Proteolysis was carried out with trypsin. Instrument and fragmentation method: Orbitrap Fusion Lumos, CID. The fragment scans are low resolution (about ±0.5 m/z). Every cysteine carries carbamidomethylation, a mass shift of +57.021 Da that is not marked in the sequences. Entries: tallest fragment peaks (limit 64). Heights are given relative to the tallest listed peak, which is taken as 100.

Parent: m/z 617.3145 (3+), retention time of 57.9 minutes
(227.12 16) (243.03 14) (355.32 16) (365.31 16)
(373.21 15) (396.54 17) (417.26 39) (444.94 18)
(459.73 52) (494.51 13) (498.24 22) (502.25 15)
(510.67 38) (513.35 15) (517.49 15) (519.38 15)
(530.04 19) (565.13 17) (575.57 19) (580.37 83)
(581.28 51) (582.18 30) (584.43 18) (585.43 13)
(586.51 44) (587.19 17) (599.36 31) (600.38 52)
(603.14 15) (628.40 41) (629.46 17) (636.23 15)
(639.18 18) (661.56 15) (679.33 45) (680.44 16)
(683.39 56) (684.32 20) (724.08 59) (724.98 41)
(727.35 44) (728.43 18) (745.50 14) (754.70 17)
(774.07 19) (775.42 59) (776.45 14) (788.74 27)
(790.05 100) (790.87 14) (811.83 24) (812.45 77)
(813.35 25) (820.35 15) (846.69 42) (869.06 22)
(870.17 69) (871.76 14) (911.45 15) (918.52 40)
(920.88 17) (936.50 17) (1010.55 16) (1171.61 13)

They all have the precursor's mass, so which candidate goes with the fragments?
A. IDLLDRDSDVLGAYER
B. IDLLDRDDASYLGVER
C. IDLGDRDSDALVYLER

The peptide is IDLGDRDSDALVYLER (C).

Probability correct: 0.99
Interpreted peaks:
- 417.26: y3
- 494.51: b9^2
- 530.04: b10^2
- 580.37: y4
- 586.51: b11^2
- 636.23: b12^2
- 679.33: y5
- 680.44: y5 M+1
- 774.07: b14^2
- 811.83: y14^2
- 869.06: y15^2
- 1171.61: b11